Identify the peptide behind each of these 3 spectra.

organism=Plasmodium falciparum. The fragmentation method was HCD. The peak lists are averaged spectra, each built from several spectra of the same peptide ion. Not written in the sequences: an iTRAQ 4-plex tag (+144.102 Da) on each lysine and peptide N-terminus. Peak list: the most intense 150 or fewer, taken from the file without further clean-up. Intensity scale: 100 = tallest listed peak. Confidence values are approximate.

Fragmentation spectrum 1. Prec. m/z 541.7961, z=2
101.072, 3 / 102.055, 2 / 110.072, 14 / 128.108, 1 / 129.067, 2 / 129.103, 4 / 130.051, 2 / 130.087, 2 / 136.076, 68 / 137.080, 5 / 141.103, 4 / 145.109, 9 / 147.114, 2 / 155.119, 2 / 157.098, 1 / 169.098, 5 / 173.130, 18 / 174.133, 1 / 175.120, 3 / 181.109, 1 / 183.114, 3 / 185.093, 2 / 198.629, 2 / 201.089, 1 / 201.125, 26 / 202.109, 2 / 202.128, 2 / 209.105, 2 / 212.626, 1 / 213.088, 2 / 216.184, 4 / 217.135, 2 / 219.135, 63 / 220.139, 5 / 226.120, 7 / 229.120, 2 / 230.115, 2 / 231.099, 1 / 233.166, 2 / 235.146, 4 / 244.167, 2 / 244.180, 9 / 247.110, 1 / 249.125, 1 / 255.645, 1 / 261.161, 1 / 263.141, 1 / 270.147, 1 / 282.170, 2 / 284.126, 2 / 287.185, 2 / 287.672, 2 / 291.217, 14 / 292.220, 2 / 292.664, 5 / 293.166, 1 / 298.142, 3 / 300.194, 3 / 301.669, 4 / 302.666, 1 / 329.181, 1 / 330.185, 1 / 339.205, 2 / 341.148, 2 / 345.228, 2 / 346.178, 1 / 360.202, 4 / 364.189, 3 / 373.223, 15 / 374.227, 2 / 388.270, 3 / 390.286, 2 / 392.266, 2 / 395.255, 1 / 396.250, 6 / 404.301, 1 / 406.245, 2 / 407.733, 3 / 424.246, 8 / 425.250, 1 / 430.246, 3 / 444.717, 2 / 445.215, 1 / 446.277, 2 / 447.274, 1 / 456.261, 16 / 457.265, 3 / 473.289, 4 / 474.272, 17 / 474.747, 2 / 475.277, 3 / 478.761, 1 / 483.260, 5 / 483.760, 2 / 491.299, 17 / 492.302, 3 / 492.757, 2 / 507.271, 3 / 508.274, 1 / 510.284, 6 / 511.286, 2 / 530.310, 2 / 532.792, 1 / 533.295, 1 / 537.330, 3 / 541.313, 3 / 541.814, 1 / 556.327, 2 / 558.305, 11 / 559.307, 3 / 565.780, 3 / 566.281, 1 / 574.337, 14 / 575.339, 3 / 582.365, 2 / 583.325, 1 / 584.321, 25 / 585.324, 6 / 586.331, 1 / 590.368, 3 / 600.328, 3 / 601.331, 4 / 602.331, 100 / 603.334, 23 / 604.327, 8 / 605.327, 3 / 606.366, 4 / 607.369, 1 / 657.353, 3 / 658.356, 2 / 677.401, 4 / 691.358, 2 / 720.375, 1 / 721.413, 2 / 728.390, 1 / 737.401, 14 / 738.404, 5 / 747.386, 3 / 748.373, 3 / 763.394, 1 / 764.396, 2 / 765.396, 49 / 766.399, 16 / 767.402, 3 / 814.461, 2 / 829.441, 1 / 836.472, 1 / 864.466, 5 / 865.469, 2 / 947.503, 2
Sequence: VETQYVTV
Certainty: 0.99
Modifications: only the fixed ones; Molecular formula: C46[13C]3H79N10[15N]O16; Theoretical neutral mass: 1081.5777 Da
Fragment assignments:
101.072,imm Q
102.055,imm E
136.076,imm Y
137.080,imm Y iso1
145.109,cleaved tag
201.125,y2-H2O+
202.128,y2-H2O+ iso1
213.088,internal ET-H2O
216.184,a1+
219.135,y2+
220.139,y2+ iso1
230.115,internal TQ
231.099,internal ET
235.146,internal YV-CO
244.180,b1+
263.141,internal YV
300.194,y3-H2O+
345.228,a2+
346.178,internal YVT-H2O
364.189,internal YVT
373.223,b2+
374.227,b2+ iso1
446.277,a3+
456.261,b3-H2O+
457.265,b3-H2O+ iso1
474.272,b3+
475.277,b3+ iso1
532.792,precursor-H2O++
533.295,precursor-H2O++ iso1
574.337,a4+
575.339,a4+ iso1
584.321,b4-H2O+
585.324,b4-H2O+ iso1
586.331,b4-H2O+ iso2
602.331,b4+
603.334,b4+ iso1
604.327,b4+ iso2
605.327,b4+ iso3
737.401,a5+
738.404,a5+ iso1
747.386,b5-H2O+
748.373,b5-NH3+
765.396,b5+
766.399,b5+ iso1
767.402,b5+ iso2
836.472,a6+
864.466,b6+
865.469,b6+ iso1
947.503,b7-H2O+

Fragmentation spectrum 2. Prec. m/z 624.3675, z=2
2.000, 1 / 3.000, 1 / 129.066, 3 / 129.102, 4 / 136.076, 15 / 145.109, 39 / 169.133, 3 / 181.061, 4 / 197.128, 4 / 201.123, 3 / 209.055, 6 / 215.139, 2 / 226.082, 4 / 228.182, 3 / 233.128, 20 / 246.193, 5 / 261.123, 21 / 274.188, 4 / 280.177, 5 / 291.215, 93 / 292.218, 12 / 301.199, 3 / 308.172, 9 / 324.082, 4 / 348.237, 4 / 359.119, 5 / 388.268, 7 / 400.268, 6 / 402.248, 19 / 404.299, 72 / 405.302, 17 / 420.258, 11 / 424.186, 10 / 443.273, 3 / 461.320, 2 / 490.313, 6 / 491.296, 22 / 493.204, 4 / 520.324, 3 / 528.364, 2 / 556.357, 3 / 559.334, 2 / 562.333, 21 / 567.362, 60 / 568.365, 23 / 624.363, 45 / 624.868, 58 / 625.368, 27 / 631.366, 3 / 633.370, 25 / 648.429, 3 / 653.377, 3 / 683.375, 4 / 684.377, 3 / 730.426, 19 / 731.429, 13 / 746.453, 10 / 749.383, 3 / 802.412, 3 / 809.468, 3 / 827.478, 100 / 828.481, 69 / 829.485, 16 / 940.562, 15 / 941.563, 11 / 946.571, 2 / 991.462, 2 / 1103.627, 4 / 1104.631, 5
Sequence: YLPYYLK
Certainty: 0.99
Modifications: only the fixed ones; Molecular formula: C58[13C]6H94N10[15N]2O13; Theoretical neutral mass: 1246.7205 Da
Fragment assignments:
136.076,imm Y
145.109,cleaved tag
233.128,internal PY-CO
261.123,internal PY
274.188,y1-NH3+
280.177,a1+
291.215,y1+
292.218,y1+ iso1
308.172,b1+
404.299,y2+
405.302,y2+ iso1
424.186,internal PYY
490.313,a3+
567.362,y3+
568.365,y3+ iso1
624.363,precursor++
624.868,precursor++ iso1
625.368,precursor++ iso2
730.426,y4+
731.429,y4+ iso1
827.478,y5+
828.481,y5+ iso1
829.485,y5+ iso2
940.562,y6+
941.563,y6+ iso1

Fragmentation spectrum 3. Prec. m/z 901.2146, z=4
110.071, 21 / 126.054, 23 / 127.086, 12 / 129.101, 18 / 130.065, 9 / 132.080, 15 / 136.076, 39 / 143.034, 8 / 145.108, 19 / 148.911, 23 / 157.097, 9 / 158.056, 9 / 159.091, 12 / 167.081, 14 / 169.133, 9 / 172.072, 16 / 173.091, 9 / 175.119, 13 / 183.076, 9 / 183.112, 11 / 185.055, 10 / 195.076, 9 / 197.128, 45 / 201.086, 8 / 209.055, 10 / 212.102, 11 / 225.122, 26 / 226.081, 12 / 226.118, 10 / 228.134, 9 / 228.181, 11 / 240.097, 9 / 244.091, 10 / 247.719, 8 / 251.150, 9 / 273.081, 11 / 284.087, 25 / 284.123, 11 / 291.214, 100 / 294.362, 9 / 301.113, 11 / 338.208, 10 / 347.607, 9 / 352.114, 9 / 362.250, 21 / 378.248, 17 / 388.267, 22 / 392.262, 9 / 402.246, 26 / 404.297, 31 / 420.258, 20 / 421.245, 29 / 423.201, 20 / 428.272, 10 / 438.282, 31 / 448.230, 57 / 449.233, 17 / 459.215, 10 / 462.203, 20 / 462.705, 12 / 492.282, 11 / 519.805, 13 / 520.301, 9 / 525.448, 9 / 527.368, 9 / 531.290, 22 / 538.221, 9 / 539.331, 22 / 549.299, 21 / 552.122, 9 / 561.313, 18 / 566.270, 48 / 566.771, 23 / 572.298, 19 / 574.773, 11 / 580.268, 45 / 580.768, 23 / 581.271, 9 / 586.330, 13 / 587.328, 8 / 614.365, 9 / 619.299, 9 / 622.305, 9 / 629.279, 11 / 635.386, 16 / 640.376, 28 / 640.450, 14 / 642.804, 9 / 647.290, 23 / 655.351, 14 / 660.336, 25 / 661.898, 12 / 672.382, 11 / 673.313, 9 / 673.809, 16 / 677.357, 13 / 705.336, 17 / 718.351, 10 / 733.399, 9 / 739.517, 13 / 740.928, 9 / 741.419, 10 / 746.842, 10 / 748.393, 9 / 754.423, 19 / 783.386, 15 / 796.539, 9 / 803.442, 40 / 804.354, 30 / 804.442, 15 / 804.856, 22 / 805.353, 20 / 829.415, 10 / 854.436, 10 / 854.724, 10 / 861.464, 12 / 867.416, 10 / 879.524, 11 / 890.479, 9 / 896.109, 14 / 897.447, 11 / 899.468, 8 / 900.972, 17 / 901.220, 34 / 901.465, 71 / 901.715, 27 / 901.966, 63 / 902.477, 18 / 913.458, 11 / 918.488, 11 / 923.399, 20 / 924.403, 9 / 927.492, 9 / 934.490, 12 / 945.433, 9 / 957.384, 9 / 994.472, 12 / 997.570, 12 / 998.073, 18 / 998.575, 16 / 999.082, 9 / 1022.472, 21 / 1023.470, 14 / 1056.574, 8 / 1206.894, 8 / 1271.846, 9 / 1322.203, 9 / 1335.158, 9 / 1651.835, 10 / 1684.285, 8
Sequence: YDSHFEVHWFDPLEKEPQLIYTTFK
Certainty: 0.99
Modifications: only the fixed ones; Molecular formula: C164[13C]9H245N36[15N]3O45; Theoretical neutral mass: 3600.8295 Da
Fragment assignments:
110.071,imm H
136.076,imm Y
145.108,cleaved tag
159.091,imm W
291.214,y1+
423.201,b2+
438.282,y2+
462.203,b6++
462.705,b6++ iso1
531.290,internal EKE
539.331,y3+
580.268,b8++
580.768,b8++ iso1
581.271,b8++ iso2
619.299,a4+
629.279,b4-H2O+
640.376,y4+
647.290,b4+
673.313,b9++
741.419,internal PLEKE
746.842,b10++
783.386,b16+++
803.442,y5+
804.354,b11++
804.442,y5+ iso1
804.856,b11++ iso1
805.353,b11++ iso2
896.109,b19+++
901.220,precursor++++
901.465,precursor++++ iso1
901.715,precursor++++ iso2
901.966,precursor++++ iso3
923.399,b6+
924.403,b6+ iso1
994.472,a7+
998.073,y14++
998.575,y14++ iso1
999.082,y14++ iso2
1022.472,b7+
1023.470,b7+ iso1
1335.158,b19-NH3++